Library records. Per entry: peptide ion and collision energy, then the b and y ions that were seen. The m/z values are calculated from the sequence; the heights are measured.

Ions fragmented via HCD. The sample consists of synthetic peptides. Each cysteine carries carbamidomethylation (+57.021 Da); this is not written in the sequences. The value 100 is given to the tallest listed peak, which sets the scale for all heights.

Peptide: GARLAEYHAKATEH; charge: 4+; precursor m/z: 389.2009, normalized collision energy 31
BEGIN PEAKS
* 129.066: 8 [b2]
* 143.087: 8 [b3^2+]
* 156.077: 100 [y1]
* 235.148: 2 [b5^2+]
* 265.137: 6 [y7^3+]
* 285.119: 9 [y2]
* 285.167: 69 [b3]
* 293.153: 3 [y5^2+]
* 319.491: 13 [y8^3+]
* 328.672: 12 [y6^2+]
* 386.167: 22 [y3]
* 397.201: 75 [y7^2+]
* 398.251: 27 [b4]
* 449.730: 5 [b8^2+]
* 457.204: 25 [y4]
* 469.288: 37 [b5]
* 475.913: 16 [y12^3+]
* 478.733: 37 [y8^2+]
* 485.249: 6 [b9^2+]
* 499.592: 25 [y13^3+]
* 543.254: 21 [y9^2+]
* 549.296: 3 [b10^2+]
* 578.773: 12 [y10^2+]
* 585.299: 22 [y5]
* 598.331: 34 [b6]
* 635.315: 3 [y11^2+]
* 656.336: 40 [y6]
* 761.394: 9 [b7]
* 793.395: 8 [y7]
END PEAKS

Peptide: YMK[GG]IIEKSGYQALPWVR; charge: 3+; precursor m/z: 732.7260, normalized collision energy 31
BEGIN PEAKS
* 175.119: 11 [y1]
* 274.187: 2 [y2]
* 279.163: 10 [y4^2+]
* 295.111: 6 [b2]
* 335.705: 2 [y5^2+]
* 371.224: 1 [y6^2+]
* 460.267: 4 [y3]
* 537.249: 39 [b3]
* 554.297: 1 [b8^2+]
* 557.319: 100 [y4]
* 582.808: 1 [b9^2+]
* 650.333: 16 [b4]
* 652.859: 17 [y11^2+]
* 664.339: 3 [b10^2+]
* 670.404: 27 [y5]
* 717.380: 18 [y12^2+]
* 728.369: 3 [b11^2+]
* 741.441: 42 [y6]
* 763.417: 6 [b5]
* 763.887: 5 [b12^2+]
* 773.922: 29 [y13^2+]
* 820.429: 3 [b13^2+]
* 830.464: 34 [y14^2+]
* 869.499: 25 [y7]
* 892.460: 6 [b6]
* 951.533: 32 [y15^2+]
* 1017.054: 5 [y16^2+]
* 1020.555: 1 [b7]
* 1032.562: 7 [y8]
* 1089.584: 13 [y9]
* 1107.587: 2 [b8]
* 1164.608: 3 [b9]
* 1176.616: 19 [y10]
* 1304.711: 4 [y11]
* 1327.672: 2 [b10]
* 1433.754: 3 [y12]
* 1546.838: 1 [y13]
END PEAKS

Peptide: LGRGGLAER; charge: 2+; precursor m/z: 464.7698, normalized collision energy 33
BEGIN PEAKS
* 171.113: 8 [b2]
* 175.119: 100 [y1]
* 304.162: 3 [y2]
* 327.214: 14 [b3]
* 375.199: 6 [y3]
* 377.714: 2 [b8^2+]
* 379.717: 6 [y7^2+]
* 408.228: 7 [y8^2+]
* 441.257: 5 [b5]
* 488.283: 4 [y4]
* 545.304: 11 [y5]
* 554.341: 17 [b6]
* 602.326: 58 [y6]
* 625.378: 34 [b7]
* 754.421: 50 [b8]
END PEAKS

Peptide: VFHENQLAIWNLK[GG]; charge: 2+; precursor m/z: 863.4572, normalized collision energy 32
BEGIN PEAKS
* 261.156: 100 [y1]
* 374.240: 73 [y2]
* 384.203: 27 [b3]
* 488.283: 29 [y3]
* 513.246: 20 [b4]
* 627.289: 13 [b5]
* 674.362: 24 [y4]
* 755.347: 35 [b6]
* 787.446: 7 [y5]
* 868.431: 48 [b7]
* 939.468: 92 [b8]
* 1052.552: 67 [b9]
* 1238.632: 14 [b10]
* 1352.675: 19 [b11]
* 1465.759: 9 [b12]
END PEAKS

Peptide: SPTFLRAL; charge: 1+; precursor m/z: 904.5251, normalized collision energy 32
BEGIN PEAKS
* 185.092: 18 [b2]
* 286.140: 39 [b3]
* 359.240: 29 [y3]
* 433.208: 45 [b4]
* 472.324: 19 [y4]
* 546.292: 46 [b5]
* 619.393: 27 [y5]
* 702.393: 100 [b6]
* 773.430: 35 [b7]
END PEAKS

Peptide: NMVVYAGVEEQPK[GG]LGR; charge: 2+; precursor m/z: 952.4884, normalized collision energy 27
BEGIN PEAKS
* 175.119: 10 [y1]
* 232.140: 9 [y2]
* 246.091: 48 [b2]
* 345.159: 99 [b3]
* 345.224: 5 [y3]
* 444.228: 34 [b4]
* 607.291: 8 [b5]
* 678.328: 13 [b6]
* 684.415: 42 [y5]
* 730.878: 12 [y12^2+]
* 735.349: 13 [b7]
* 780.412: 7 [y13^2+]
* 812.474: 13 [y6]
* 941.516: 23 [y7]
* 1070.559: 54 [y8]
* 1169.627: 19 [y9]
* 1226.649: 100 [y10]
* 1297.686: 61 [y11]
* 1460.749: 71 [y12]
* 1559.818: 34 [y13]
END PEAKS

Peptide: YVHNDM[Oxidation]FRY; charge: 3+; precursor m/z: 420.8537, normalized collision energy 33
BEGIN PEAKS
* 182.081: 17 [y1]
* 257.624: 4 [b4^2+]
* 263.139: 6 [b2]
* 315.138: 19 [b5^2+]
* 338.182: 40 [y2]
* 400.198: 29 [b3]
* 485.251: 100 [y3]
* 499.711: 90 [y7^2+]
* 514.241: 6 [b4]
* 540.240: 6 [b8^2+]
* 549.245: 21 [y8^2+]
* 629.268: 21 [b5]
* 632.286: 15 [y4]
* 747.313: 13 [y5]
* 861.356: 46 [y6]
END PEAKS

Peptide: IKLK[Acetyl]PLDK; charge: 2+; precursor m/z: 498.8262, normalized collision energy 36
BEGIN PEAKS
* 147.113: 12 [y1]
* 242.186: 9 [b2]
* 262.140: 24 [y2]
* 355.270: 5 [b3]
* 375.224: 6 [y3]
* 442.284: 29 [y7^2+]
* 472.277: 100 [y4]
* 525.376: 4 [b4]
* 622.429: 3 [b5]
* 642.382: 23 [y5]
* 755.466: 34 [y6]
* 850.540: 1 [b7]
* 883.561: 10 [y7]
END PEAKS

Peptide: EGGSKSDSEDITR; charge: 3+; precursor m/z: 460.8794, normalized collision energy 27
BEGIN PEAKS
* 175.119: 8 [y1]
* 187.071: 2 [b2]
* 195.129: 3 [y3^2+]
* 252.642: 4 [y4^2+]
* 276.167: 49 [y2]
* 360.680: 2 [y6^2+]
* 389.251: 37 [y3]
* 418.193: 3 [y7^2+]
* 459.220: 1 [b5]
* 504.278: 100 [y4]
* 525.757: 4 [y9^2+]
* 569.273: 4 [y10^2+]
* 597.784: 9 [y11^2+]
* 626.294: 12 [y12^2+]
* 633.320: 18 [y5]
* 720.352: 6 [y6]
* 748.311: 1 [b8]
* 835.379: 2 [y7]
* 922.411: 4 [y8]
END PEAKS

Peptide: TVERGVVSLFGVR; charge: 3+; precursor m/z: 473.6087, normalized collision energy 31
BEGIN PEAKS
* 175.119: 12 [y1]
* 201.123: 15 [b2]
* 239.642: 9 [y4^2+]
* 274.187: 3 [y2]
* 321.682: 5 [b6^2+]
* 331.209: 46 [y3]
* 371.216: 2 [b7^2+]
* 414.732: 3 [b8^2+]
* 478.277: 100 [y4]
* 486.267: 2 [b4]
* 543.289: 5 [b5]
* 545.330: 5 [y10^2+]
* 591.361: 24 [y5]
* 609.851: 62 [y11^2+]
* 642.357: 42 [b6]
* 659.385: 10 [y12^2+]
* 678.393: 51 [y6]
* 741.425: 17 [b7]
* 777.462: 7 [y7]
* 828.457: 23 [b8]
* 941.541: 11 [b9]
END PEAKS